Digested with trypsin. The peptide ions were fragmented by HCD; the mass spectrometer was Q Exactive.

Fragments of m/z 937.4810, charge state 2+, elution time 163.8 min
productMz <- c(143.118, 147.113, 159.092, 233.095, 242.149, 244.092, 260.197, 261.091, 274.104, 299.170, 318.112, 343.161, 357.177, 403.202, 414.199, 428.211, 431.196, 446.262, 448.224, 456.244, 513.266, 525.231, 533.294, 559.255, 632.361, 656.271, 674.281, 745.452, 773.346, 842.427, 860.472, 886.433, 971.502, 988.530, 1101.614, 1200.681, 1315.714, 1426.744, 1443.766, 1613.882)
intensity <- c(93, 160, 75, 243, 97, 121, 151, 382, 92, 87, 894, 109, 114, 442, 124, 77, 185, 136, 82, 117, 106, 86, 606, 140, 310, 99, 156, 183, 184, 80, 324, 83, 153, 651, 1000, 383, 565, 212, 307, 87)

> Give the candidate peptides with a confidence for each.
MEGLQDVIQDIVSE[+57.0215]IK
Confidence in the match: 0.90

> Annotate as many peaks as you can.
- 147.113: y1
- 260.197: y2
- 446.262: y3
- 533.294: y4
- 632.361: y5
- 745.452: y6
- 860.472: y7
- 988.530: y8
- 1101.614: y9
- 1200.681: y10
- 1315.714: y11
- 1443.766: y12
- 1613.882: y14
- 261.091: b2
- 318.112: b3
- 431.196: b4
- 559.255: b5
- 674.281: b6
- 773.346: b7
- 886.433: b8
- 971.502: y8-NH3
- 1426.744: y12-NH3
- 656.271: b6-H2O
- 233.095: a2
- 403.202: a4
- 242.149: internal LQ
- 244.092: internal QD
- 274.104: internal SE[+57.0215]
- 299.170: internal GLQ
- 343.161: internal QDV
- 357.177: internal LQD
- 414.199: internal GLQD
- 428.211: internal EGLQ
- 456.244: internal LQDV

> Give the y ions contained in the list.
y1, y2, y3, y4, y5, y6, y7, y8, y9, y10, y11, y12 and y14.